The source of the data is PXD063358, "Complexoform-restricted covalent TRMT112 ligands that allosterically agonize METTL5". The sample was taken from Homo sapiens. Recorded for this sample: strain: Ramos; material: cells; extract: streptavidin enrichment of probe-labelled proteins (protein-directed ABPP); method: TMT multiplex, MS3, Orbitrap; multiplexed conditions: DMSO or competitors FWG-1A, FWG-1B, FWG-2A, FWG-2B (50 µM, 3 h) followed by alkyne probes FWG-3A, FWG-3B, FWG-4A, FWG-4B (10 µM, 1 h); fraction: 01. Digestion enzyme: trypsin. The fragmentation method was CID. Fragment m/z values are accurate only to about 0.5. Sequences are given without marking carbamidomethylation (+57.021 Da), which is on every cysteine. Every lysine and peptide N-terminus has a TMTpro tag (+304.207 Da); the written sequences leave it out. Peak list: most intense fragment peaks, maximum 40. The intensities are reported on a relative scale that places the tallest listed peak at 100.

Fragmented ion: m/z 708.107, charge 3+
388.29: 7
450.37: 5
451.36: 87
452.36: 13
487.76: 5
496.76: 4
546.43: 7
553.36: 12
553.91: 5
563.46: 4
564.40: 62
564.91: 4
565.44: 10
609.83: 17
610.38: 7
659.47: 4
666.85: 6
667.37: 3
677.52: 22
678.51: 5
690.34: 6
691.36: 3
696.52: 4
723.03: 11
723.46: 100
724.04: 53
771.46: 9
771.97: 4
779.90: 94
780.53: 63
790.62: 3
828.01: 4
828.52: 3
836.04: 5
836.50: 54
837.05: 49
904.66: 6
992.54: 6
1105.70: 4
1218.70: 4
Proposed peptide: SNTQGSILINLLLK - 99%
Modified residues: only the fixed ones; Chemical formula: C83[13C]14H170N20[15N]4O27; Theoretical neutral mass: 2121.3018 Da; Intensity explained: 66%; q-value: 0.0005; Neutral mass: 2121.299 Da; Stretches of unproven order: S1-I7
Interpreted peaks:
388.29: 7 ?
450.37: 5 ?
451.36: 87 y1
452.36: 13 y1 isotope
487.76: 5 b7-18^2+
496.76: 4 b7^2+
546.43: 7 y2-18
553.36: 12 b8^2+
553.91: 5 ?
563.46: 4 ?
564.40: 62 y2
564.91: 4 ?
565.44: 10 ?
609.83: 17 b9^2+
610.38: 7 ?
659.47: 4 y3-18
666.85: 6 b10^2+
667.37: 3 ?
677.52: 22 y3
678.51: 5 y3 isotope
690.34: 6 ?
691.36: 3 ?
696.52: 4 ?
723.03: 11 ?
723.46: 100 b11^2+
724.04: 53 ?
771.46: 9 ?
771.97: 4 ?
779.90: 94 b12^2+
780.53: 63 ?
790.62: 3 y4
828.01: 4 ?
828.52: 3 ?
836.04: 5 ?
836.50: 54 b13^2+
837.05: 49 ?
904.66: 6 y5
992.54: 6 b7
1105.70: 4 b8
1218.70: 4 b9